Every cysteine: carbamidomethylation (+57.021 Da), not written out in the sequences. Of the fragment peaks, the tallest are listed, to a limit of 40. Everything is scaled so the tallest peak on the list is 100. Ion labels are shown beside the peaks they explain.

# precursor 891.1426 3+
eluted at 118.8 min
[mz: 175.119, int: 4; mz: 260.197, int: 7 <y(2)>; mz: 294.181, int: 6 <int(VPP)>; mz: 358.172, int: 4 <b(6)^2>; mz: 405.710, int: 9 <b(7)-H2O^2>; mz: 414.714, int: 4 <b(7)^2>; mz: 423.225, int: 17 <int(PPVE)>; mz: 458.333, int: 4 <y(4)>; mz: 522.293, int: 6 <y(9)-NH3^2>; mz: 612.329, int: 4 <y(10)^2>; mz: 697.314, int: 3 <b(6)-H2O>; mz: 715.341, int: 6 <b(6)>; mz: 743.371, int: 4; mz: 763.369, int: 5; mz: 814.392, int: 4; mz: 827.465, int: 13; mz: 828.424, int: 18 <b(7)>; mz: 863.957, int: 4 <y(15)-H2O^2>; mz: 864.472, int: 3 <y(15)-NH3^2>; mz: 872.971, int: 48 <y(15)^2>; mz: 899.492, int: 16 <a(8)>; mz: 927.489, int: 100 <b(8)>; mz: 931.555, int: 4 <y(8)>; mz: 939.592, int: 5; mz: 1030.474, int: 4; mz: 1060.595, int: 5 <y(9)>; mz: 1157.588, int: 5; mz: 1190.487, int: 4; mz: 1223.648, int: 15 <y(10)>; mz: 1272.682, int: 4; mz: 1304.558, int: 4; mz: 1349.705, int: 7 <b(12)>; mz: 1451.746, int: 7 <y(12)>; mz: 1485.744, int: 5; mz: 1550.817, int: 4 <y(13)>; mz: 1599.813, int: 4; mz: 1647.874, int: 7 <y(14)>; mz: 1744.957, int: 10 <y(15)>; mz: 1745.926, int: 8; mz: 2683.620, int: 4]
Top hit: RAEQETLVPPVEVYETDKEVVIK (confidence 99%)
Elemental formula: C119H195N29O40 | Mass error: -2.1 ppm | Intensity explained: 81% | Backbone bonds with an ion: 12 of 22 | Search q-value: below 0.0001 | Protein: Small heat shock protein (Class I) (hspC, O67316) | Organism: Aquifex aeolicus | Measured neutral mass: 2670.406 Da | Order taken from the database: R1-T6, T16-E19, I22-K23

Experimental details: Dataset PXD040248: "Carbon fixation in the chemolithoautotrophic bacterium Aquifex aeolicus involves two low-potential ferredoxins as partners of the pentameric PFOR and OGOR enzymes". The origin of the sample is Aquifex aeolicus. The enzyme used for digestion was trypsin. The instrument was Q Exactive, and the fragmentation method was HCD.